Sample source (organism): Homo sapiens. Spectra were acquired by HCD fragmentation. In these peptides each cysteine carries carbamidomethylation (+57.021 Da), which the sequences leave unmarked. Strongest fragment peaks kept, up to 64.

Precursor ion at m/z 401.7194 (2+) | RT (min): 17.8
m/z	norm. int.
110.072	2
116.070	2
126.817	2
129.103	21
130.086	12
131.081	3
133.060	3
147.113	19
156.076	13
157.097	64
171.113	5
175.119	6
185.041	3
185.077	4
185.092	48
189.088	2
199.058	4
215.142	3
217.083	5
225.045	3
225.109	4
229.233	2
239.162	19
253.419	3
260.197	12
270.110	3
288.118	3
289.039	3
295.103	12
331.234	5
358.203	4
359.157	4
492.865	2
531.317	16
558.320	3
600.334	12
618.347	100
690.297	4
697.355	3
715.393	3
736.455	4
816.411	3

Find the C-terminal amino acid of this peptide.
It is lysine (K).

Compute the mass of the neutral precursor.
From (m/z − 1.00728) × 2 we get 801.424 Da.

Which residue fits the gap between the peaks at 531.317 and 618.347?
Gap: 87.030 | Match: serine (S) | Residue mass: 87.032

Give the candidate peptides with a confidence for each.
SPSEAALK 99%

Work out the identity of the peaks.
618.347 y_6 | 157.097 a_2 | 185.092 b_2 | 129.103 y_1-H2O | 147.113 y_1 | 531.317 y_5 | 130.086 y_1-NH3 | 600.334 y_6-H2O | 260.197 y_2 | 331.234 y_3 | 217.083 internal SE | 358.203 y_7++ | 359.157 internal SEAA | 715.393 y_7 | 288.118 internal SEA | 270.110 internal SEA-H2O | 189.088 internal SE-CO

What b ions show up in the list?
b2.

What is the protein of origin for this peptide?
Inactive rhomboid protein 1 (RHBDF1, Q96CC6), residues 283 to 290 (not unique: other genes encoding it, 1).